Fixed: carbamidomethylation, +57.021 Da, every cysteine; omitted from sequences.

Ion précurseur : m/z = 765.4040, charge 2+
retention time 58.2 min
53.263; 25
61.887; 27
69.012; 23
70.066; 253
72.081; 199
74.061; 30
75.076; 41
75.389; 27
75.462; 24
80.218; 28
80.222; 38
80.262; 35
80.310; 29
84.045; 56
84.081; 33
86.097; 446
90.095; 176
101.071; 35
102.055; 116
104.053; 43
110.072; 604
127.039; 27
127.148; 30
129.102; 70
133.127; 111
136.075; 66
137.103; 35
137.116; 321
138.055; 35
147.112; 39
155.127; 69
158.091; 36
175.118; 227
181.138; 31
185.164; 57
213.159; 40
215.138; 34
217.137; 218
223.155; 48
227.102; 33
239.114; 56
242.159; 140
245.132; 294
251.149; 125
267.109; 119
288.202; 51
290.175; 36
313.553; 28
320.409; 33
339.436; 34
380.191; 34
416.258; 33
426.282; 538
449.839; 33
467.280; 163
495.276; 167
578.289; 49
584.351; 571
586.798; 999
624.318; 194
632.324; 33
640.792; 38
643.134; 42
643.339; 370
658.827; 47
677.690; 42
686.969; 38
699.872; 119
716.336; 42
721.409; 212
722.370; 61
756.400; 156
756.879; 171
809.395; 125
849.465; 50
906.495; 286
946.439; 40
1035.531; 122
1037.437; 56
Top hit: MLLHEGQHPAQLR 0.99
Elemental formula: C66H108N22O18S | Precursor mass error: +0.1 ppm | Protein: Pyrroline-5-carboxylate reductase 3 (PYCR3, Q53H96) | Position in protein: 219-231 | Taxon: Homo sapiens | Precursor neutral mass: 1528.793 Da | Residues whose order the peaks leave open: P9-A10
Labelled peaks: 70.07 [imm. P], 84.05 [imm. E-H2O], 86.10 [imm. L/I], 101.07 [imm. Q], 102.06 [imm. E], 104.05 [imm. M], 110.07 [imm. H], 158.09 [y1-NH3], 175.12 [y1], 217.14 [a2], 223.16 [LH-CO internal], 239.11 [HE-CO internal], 245.13 [b2], 251.15 [LH internal], 267.11 [HE internal], 288.20 [y2], 380.19 [LHE internal], 416.26 [y3], 467.28 [a4], 495.28 [b4], 578.29 [y10-NH3++], 584.35 [y5], 586.80 [y10++], 624.32 [b5], 643.34 [y11++], 699.87 [y12++], 721.41 [y6], 756.40 [prec-H2O++], 756.88 [prec-NH3++], 809.40 [b7], 849.47 [y7], 906.50 [y8], 1035.53 [y9]

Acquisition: Sample species: Homo sapiens. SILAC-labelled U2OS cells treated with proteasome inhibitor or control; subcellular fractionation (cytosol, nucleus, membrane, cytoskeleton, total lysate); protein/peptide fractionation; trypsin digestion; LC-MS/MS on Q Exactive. The sample: strain: U2OS; material: cells; method: SILAC labelling, Q Exactive. Peptides were generated by digestion with trypsin. Fragmentation | HCD.